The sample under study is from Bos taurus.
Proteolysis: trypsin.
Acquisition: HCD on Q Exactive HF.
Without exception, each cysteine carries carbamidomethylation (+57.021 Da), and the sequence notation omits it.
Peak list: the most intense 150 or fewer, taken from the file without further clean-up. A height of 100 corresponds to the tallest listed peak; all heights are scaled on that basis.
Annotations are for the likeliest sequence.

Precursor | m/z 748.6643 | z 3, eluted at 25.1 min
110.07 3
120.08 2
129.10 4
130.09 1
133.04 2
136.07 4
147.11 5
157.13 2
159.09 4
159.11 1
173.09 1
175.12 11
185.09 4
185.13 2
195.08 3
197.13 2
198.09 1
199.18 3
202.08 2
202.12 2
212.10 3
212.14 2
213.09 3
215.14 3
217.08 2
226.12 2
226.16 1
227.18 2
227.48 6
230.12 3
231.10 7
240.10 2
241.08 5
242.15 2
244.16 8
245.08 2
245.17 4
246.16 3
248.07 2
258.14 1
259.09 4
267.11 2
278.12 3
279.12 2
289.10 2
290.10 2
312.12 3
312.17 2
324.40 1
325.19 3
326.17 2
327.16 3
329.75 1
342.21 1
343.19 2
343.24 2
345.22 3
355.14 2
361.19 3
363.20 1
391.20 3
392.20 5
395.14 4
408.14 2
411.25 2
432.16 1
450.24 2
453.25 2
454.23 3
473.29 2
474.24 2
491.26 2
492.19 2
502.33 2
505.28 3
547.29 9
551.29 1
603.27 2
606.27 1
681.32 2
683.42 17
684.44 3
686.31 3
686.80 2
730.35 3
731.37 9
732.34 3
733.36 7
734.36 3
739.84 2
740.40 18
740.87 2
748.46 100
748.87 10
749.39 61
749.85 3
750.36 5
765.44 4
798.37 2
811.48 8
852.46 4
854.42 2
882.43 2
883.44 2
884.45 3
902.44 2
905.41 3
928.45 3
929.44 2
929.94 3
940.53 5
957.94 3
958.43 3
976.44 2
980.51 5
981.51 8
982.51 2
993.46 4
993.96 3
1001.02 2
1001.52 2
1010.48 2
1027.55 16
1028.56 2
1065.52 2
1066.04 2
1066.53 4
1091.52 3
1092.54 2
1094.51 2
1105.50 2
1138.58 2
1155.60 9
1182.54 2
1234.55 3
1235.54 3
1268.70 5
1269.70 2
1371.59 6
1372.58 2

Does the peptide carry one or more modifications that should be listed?
None.

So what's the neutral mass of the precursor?
It comes to 2242.971 Da, via (m/z − 1.00728) × 3.

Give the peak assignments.
175.12,y1 +R
363.20,y3 +ST
450.24,y4 +S
547.29,y5 +P
733.36,y6 +W
905.41,y8 +GD
976.44,y9 +A
1105.50,y10 +E
1234.55,y11 +E
1371.59,y12 +H
686.31,y12++
929.44,y18++
957.94,y19++ +G
993.46,y20++ +A
259.09,b2 +EE
241.08,b2-H2O
312.12,b3-H2O
231.10,a2
110.07,immonium H
159.09,immonium W
734.36,y6 isotope
929.94,y18++ isotope
993.96,y20++ isotope

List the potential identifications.
EEAGGGATSIHEEAGDWPSSTR
Confidence: secure, 99%
Probably co-isolated: QTLQSEQPLQVAR [z=2] - b2 230.12, y2 246.16, y4 473.29, y6 683.42, y7 811.48, y8 940.53, y11 1268.70